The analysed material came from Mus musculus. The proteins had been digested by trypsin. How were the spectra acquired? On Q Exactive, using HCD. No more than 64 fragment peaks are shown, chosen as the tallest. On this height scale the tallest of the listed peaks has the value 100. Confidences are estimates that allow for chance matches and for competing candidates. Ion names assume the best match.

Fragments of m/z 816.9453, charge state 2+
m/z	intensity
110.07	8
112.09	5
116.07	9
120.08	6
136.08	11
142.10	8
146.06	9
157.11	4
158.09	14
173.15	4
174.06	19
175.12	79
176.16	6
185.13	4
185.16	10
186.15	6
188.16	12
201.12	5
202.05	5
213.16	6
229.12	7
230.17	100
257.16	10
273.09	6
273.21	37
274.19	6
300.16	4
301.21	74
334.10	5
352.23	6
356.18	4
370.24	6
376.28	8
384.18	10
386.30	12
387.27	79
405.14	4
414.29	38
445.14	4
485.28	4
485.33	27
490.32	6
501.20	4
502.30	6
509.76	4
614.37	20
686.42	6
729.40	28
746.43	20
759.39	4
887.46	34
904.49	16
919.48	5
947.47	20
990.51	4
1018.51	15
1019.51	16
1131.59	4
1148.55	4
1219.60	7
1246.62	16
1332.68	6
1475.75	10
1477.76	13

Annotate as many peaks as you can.
y1+ +R (175.12); y2+ +V (274.19); y3+ +L (387.27); y4+ +D (502.30); y6+ +AL (686.42); y7+ +W[+31.9898] (904.49); y8+ +D (1019.51); y9+ +E (1148.55); y10+ +A (1219.60); y11+ +L (1332.68); b1+ +[+229.1629]-A (301.21); b2+ +L (414.29); b3+ +A (485.33); b4+ +E (614.37); b5+ +D (729.40); b6+ +W[+31.9898] (947.47); b7+ +A (1018.51); b8+ +L (1131.59); b9+ +D (1246.62); y1-H2O+ (157.11); y1-NH3+ (158.09); y2-NH3+ (257.16); y3-NH3+ (370.24); y4-NH3+ (485.28); y7-NH3+ (887.46); a1+ (273.21); a2+ (386.30); a6+ (919.48); a7+ (990.51); int LA (185.13); int LV-CO (185.16); int LD-CO (201.12); int LV (213.16); int LD (229.12); int ALD (300.16); int DW[+31.9898] (334.10); int DW[+31.9898]A (405.14); imm. R-NH3 (112.09); cleaved tag (230.17)

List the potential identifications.
[+229.1629]-ALAEDW[+31.9898]ALDLVR - 90%